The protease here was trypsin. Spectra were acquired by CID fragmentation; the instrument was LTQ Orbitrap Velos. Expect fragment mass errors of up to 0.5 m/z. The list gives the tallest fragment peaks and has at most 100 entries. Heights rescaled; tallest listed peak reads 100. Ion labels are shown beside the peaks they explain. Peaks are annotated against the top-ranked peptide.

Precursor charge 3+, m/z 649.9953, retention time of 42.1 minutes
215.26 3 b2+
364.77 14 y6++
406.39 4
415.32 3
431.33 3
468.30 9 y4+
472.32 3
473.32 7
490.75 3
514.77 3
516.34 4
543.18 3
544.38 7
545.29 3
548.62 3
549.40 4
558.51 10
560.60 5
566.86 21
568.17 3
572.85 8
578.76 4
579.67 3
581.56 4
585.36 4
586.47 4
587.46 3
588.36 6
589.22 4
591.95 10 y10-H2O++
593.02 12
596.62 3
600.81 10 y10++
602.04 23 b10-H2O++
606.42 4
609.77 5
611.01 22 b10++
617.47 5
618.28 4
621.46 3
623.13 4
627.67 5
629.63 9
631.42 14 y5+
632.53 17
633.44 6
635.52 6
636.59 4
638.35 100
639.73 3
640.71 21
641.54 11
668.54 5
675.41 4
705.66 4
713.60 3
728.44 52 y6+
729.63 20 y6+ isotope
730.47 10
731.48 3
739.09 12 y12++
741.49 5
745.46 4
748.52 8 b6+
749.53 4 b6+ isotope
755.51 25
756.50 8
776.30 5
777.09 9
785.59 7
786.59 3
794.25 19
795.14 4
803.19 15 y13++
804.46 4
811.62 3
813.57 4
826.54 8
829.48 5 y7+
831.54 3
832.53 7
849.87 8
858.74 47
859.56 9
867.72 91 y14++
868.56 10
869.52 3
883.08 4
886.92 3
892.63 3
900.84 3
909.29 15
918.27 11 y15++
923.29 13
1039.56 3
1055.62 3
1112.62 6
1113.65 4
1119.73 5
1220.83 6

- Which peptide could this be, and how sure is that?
  LTEQYLKENTPYSSFK
Est. probability: 0.99

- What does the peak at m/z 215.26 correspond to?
  The peak at m/z 215.26 is assigned to b2+, which represents the first 2 residues (LT), charge 1+.

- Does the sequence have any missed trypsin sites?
  1; cleavage was missed after K7.